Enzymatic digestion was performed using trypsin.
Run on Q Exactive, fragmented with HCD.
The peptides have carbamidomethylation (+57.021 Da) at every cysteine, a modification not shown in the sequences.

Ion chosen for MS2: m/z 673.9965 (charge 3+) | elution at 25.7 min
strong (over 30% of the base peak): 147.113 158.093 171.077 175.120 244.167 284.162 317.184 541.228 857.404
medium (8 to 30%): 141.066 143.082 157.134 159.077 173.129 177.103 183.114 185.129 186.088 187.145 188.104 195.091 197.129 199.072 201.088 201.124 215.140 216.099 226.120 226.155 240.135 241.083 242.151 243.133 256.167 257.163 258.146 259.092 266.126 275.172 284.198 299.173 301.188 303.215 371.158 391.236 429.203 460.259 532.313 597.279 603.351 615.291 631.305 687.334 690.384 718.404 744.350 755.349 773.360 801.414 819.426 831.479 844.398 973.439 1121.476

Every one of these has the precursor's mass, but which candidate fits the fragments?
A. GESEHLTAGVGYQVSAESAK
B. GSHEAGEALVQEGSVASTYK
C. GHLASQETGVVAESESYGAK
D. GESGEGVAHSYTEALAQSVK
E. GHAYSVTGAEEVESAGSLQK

The answer is E. In terms of matched b and y ions, the counts are 2 for A, 1 for B, 3 for C, 3 for D and 12 for E.

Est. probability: 0.99
Ion assignments: 147.113 -> y1, 195.091 -> b2, 216.099 -> internal SAG, 257.163 -> y2-H2O, 258.146 -> y2-NH3, 266.126 -> b3, 275.172 -> y2, 429.203 -> internal AEEV, 532.313 -> y5, 597.279 -> b6-H2O, 603.351 -> y6, 615.291 -> b6, 690.384 -> y7, 755.349 -> b8-H2O, 773.360 -> b8, 801.414 -> y8-H2O, 819.426 -> y8, 844.398 -> b9, 973.439 -> b10